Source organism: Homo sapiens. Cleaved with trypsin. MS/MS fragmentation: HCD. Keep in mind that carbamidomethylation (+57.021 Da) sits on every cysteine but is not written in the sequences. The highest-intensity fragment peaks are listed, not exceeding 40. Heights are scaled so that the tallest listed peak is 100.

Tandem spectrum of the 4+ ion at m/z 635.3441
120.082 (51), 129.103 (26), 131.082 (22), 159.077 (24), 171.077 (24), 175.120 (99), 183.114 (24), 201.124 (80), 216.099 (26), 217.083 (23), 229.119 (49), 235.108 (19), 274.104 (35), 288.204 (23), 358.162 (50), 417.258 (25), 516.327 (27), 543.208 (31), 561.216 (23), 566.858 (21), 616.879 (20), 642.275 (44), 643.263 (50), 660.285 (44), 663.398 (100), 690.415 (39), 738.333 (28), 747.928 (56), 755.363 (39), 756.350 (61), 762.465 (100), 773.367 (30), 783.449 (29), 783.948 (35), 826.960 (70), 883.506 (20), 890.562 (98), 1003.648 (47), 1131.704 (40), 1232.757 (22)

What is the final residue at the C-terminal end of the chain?
Arginine (R).

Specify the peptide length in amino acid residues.
Residues: 23.

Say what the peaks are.
663.398	y5
762.465	y6
175.120	y1
890.562	y7
201.124	internal-LS
826.960	y15++
756.350	b7-NH3
747.928	y13++
120.082	immonium F
643.263	b6-NH3
229.119	internal-EV
1003.648	y8
660.285	b6
642.275	b6-H2O
1131.704	y10
690.415	y12++
755.363	b7-H2O
274.104	internal-SAD
783.948	y14++ iso1
543.208	b5-H2O
773.367	b7
783.449	y14++
516.327	y4
216.099	internal-NT
417.258	y3
159.077	internal-SA
183.114	internal-LS-H2O
561.216	b5
217.083	b2
1232.757	y11
131.082	internal-SA-CO
616.879	y11++
883.506	y16++

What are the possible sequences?
1. TDNTEVLLSADFTGAIKVFVNKR - 0.99

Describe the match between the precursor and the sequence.
Against the calculated m/z of 635.3445, the error is -0.7 ppm.